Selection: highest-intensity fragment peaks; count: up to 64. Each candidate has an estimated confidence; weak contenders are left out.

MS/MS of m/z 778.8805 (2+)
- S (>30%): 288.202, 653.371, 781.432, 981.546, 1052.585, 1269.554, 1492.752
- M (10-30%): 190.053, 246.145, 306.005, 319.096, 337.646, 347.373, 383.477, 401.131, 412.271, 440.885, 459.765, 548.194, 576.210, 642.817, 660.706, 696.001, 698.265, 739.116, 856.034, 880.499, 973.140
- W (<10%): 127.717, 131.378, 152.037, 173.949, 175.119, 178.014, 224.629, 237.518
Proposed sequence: [Acetyl]-M[Oxidation]EWATVQHLDLR [very high, 99%]
Elemental formula: C68H105N19O21S
Monoisotopic mass: 1555.7453 Da
Mass error: +0.7 ppm
Matched intensity: 55%
Neutral mass: 1555.746 Da
Residues the ladder does not order: H8-D10
Explained peaks:
175.119 → y1
190.053 → b1
288.202 → y2
319.096 → b2
576.210 → b4
653.371 → y5
781.432 → y6
880.499 → y7
981.546 → y8
1052.585 → y9
1269.554 → b10

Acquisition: The sample is from Arabidopsis thaliana. The sample: strain: Col-0; extract: anti-YFP co-immunoprecipitate. Proteins were subjected to digestion with trypsin. What were the spectra measured on? Q Exactive. The peak lists were processed by MaxQuant, which moves fragments of known charge to their 1+ m/z.